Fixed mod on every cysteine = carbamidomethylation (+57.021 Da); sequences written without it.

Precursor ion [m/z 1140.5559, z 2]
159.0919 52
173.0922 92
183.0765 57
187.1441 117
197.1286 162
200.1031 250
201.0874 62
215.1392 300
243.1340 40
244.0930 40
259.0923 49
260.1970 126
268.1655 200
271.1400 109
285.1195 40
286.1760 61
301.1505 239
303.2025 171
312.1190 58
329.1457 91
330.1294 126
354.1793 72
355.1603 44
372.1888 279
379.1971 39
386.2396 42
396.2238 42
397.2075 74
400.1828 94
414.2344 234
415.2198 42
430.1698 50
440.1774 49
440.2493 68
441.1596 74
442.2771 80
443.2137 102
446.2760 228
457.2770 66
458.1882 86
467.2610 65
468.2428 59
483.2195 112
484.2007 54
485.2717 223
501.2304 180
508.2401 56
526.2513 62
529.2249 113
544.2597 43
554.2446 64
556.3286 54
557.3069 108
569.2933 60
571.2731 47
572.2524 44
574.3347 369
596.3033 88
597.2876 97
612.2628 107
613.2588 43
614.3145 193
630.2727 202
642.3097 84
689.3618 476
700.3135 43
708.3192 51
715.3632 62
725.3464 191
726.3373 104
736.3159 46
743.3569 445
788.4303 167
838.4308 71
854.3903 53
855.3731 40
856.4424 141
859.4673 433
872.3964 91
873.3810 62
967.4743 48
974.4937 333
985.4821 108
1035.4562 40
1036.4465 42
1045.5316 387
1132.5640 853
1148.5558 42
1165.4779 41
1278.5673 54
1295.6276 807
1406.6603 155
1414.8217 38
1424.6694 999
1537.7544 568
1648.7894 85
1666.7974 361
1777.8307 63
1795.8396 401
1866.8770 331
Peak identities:
| m/z | ion |
|---|---|
| 159.0919 | imm(W) |
| 173.0922 | internal TA |
| 183.0765 | internal AE-H2O |
| 187.1441 | a(2) |
| 197.1286 | b(2)-H2O |
| 200.1031 | internal AQ |
| 201.0874 | internal AE |
| 215.1392 | b(2) |
| 243.1340 | internal EI |
| 244.0930 | internal DQ |
| 259.0923 | internal EE |
| 260.1970 | y(2) |
| 268.1655 | b(3)-H2O |
| 271.1400 | internal AQA |
| 286.1760 | b(3) |
| 301.1505 | internal TAQ |
| 312.1190 | internal AEE-H2O |
| 329.1457 | internal QAE |
| 330.1294 | internal AEE |
| 372.1888 | internal TAQA |
| 386.2396 | a(4) |
| 396.2238 | b(4)-H2O |
| 397.2075 | b(4)-NH3 |
| 400.1828 | internal AQAE |
| 414.2344 | b(4) |
| 430.1698 | internal DQW |
| 443.2137 | internal AEEI |
| 446.2760 | y(3) |
| 457.2770 | a(5) |
| 458.1882 | internal QAEE |
| 467.2610 | b(5)-H2O |
| 468.2428 | b(5)-NH3 |
| 485.2717 | b(5) |
| 556.3286 | y(4)-H2O |
| 557.3069 | y(4)-NH3 |
| 574.3347 | y(4) |
| 596.3033 | b(6)-H2O |
| 597.2876 | b(6)-NH3 |
| 614.3145 | b(6) |
| 689.3618 | y(5) |
| 715.3632 | a(7) |
| 725.3464 | b(7)-H2O |
| 726.3373 | b(7)-NH3 |
| 743.3569 | b(7) |
| 788.4303 | y(6) |
| 838.4308 | b(8)-H2O |
| 856.4424 | b(8) |
| 859.4673 | y(7) |
| 967.4743 | b(9)-H2O |
| 974.4937 | y(8) |
| 985.4821 | b(9) |
| 1045.5316 | y(9) |
| 1132.5640 | y(10) |
| 1148.5558 | b(10) |
| 1295.6276 | y(11) |
| 1406.6603 | y(12)-H2O |
| 1424.6694 | y(12) |
| 1537.7544 | y(13) |
| 1648.7894 | y(14)-H2O |
| 1666.7974 | y(14) |
| 1777.8307 | y(15)-H2O |
| 1795.8396 | y(15) |
| 1866.8770 | y(16) |
Possible sequences:
1. ITAQAEEIEYSADAVDQWLK [0.99]
PTMs: none | Elemental formula: C101H154N24O36 | Calculated mass: 2279.0958 Da | Intensity explained: 83% | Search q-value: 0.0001 | Source protein: Trigger factor (tig, Q55511) | Organism: Synechocystis sp.

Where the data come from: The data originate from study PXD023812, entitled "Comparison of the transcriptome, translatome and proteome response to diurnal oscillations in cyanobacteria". Origin (species): Synechocystis sp. PCC 6803 substr. GT-I. Sample details: strain: PCC 6803 substrain GT-I; material: cells; medium: BG-11; setting: turbidostat photobioreactor, artificial day-night light regime, 7% CO2. Digestion: trypsin. Fragmentation was carried out by HCD, with Q Exactive HF as the instrument.